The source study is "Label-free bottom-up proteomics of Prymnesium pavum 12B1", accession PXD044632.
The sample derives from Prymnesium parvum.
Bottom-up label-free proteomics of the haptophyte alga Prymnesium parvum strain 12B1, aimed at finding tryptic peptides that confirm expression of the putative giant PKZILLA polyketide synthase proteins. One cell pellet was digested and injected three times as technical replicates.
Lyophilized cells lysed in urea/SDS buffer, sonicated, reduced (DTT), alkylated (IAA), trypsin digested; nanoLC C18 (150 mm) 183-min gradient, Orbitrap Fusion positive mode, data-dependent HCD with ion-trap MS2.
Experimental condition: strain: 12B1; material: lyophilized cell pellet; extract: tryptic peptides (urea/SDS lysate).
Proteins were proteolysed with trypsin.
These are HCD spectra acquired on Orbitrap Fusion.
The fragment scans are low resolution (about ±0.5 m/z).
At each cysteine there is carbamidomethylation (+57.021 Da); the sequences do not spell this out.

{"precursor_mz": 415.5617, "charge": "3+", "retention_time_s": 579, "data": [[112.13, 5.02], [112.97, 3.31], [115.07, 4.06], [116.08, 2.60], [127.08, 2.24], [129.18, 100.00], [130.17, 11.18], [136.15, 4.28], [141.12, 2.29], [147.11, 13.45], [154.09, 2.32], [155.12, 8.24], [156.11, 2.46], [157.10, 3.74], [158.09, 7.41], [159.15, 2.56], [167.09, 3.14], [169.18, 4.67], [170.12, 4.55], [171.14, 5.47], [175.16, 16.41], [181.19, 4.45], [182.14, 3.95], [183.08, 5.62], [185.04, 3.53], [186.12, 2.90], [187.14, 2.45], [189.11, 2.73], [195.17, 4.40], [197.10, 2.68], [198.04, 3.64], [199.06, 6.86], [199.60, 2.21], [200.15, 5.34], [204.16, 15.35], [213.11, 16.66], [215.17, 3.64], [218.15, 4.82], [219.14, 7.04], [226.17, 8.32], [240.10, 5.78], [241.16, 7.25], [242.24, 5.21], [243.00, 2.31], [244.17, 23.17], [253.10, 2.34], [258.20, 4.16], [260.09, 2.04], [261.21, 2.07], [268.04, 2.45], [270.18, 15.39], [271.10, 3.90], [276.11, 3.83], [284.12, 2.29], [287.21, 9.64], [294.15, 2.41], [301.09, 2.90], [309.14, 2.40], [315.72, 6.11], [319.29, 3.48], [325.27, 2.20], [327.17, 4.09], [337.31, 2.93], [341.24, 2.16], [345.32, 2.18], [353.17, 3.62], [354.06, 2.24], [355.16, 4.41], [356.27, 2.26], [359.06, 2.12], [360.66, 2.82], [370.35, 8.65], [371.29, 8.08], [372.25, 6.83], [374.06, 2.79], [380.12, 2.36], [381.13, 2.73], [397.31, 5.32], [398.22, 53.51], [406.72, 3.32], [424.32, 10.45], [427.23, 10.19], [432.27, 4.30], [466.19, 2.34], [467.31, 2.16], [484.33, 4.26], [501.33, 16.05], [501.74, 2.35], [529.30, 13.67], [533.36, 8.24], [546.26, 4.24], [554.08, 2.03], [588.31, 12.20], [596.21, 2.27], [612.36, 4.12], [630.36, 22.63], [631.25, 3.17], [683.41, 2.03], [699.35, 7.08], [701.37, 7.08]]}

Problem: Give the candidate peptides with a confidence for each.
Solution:
* RLQMQSEKPK, near certain, 99%

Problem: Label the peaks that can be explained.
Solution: 129.18: a1 or y1-18, 147.11: y1, 226.17: y2-18, 244.17: y2, 270.18: b2, 370.35: a3, 398.22: b3, 424.32: y7(2+), 501.33: y4, 529.30: b4, 588.31: y5

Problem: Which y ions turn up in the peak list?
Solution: y1, y2, y4, y5 and y7.

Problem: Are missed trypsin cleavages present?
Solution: It contains 1, located after R1.

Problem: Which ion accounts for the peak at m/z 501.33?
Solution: m/z 501.33 is due to y4, that is, the last 4 residues (EKPK), charge 1+.